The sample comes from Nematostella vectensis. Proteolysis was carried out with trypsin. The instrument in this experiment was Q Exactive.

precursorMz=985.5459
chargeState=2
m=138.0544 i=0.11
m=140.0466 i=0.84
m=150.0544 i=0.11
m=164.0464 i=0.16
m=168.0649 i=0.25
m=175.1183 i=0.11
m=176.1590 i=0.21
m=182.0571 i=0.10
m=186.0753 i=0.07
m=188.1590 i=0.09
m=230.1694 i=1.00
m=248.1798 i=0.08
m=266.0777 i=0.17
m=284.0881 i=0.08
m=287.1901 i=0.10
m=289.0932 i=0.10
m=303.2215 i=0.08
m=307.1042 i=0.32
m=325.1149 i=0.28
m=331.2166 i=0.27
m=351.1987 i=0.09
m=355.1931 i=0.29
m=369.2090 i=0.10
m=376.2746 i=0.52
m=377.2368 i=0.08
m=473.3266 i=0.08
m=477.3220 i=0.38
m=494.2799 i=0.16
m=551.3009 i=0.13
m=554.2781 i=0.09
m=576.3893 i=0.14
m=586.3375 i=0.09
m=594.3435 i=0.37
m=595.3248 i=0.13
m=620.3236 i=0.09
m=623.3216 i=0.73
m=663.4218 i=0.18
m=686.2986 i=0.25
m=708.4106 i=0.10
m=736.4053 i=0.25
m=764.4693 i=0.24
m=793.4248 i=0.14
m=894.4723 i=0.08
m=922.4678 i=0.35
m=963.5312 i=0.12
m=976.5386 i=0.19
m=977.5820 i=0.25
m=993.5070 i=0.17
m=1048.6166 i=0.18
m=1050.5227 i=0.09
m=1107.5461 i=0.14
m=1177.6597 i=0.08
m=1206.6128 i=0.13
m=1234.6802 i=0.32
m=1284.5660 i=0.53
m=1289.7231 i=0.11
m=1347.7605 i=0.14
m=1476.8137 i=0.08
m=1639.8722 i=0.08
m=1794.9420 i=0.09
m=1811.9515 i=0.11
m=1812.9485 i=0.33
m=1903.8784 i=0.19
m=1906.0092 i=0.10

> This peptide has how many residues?
A total of 15 residues.

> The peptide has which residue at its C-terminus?
K, lysine.

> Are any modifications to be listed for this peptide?
Yes. Modification list: a TMT 6/10/11-plex tag on the N-terminus and a TMT 6/10/11-plex tag on K15.

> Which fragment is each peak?
230.17 whole tag | 303.22 a1 | 331.22 b1 | 376.27 y1 | 477.32 y2 | 494.28 b2 | 576.39 y3 | 595.32 a3 | 623.32 b3 | 663.42 y4 | 708.41 a4 | 736.41 b4 | 764.47 y5 | 793.42 b5 | 894.47 a6 | 922.47 b6 | 976.54 precursor-18^2 | 977.58 y8 | 993.51 b7 | 1048.62 y9 | 1050.52 b8 | 1107.55 b9 | 1177.66 y10 | 1206.61 b10 | 1234.68 y11 | 1347.76 y12 | 1476.81 y13 | 1639.87 y14

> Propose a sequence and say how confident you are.
[TMT6plex]-TYEIGEAGGVTSVTK[TMT6plex]
Certainty: 0.99
Other possibilities: none in contention

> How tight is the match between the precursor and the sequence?
The mass error is -0.1 ppm, as the calculated m/z is 985.5460.

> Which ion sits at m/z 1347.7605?
At m/z 1347.7605: y12, corresponding to the last 12 residues (IGEAGGVTSVTK), charge 1+.